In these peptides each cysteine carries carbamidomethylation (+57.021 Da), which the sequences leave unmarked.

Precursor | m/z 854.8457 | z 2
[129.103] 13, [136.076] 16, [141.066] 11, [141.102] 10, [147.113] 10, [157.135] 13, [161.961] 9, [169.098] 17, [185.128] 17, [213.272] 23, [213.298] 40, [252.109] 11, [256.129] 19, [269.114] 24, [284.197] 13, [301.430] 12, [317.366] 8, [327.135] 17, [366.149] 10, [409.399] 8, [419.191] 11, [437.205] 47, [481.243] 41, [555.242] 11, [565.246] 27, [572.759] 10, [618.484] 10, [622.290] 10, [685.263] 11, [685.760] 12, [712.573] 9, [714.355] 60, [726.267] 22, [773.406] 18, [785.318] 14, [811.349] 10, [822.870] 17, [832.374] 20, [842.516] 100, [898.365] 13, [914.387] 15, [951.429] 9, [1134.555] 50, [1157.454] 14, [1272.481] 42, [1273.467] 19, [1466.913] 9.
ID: NHNAQGYEDQDPASY
ID confidence: strong
Mods: none
Chemical formula: C71H97N21O29
Error: +0.4 ppm
Bonds covered: 9 of 14
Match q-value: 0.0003
Matched peaks: 269.114 = y2 +SY; 437.205 = y4 +PA; 252.109 = b2 +NH; 366.149 = b3 +N; 565.246 = b5 +AQ; 785.318 = b7 +GY; 914.387 = b8 +E; 1157.454 = b10 +DQ; 1272.481 = b11 +D; 685.263 = b12^2 +P; 419.191 = y4-H2O; 256.129 = internal PAS; 136.076 = imm(Y); 685.760 = b12^2+i

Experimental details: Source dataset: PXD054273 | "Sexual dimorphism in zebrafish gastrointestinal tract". Taxonomy: Danio rerio. Experimental condition: material: gastrointestinal tract. Peptides were generated by digestion with trypsin. The spectra come from Q Exactive HF, and fragmentation was by HCD.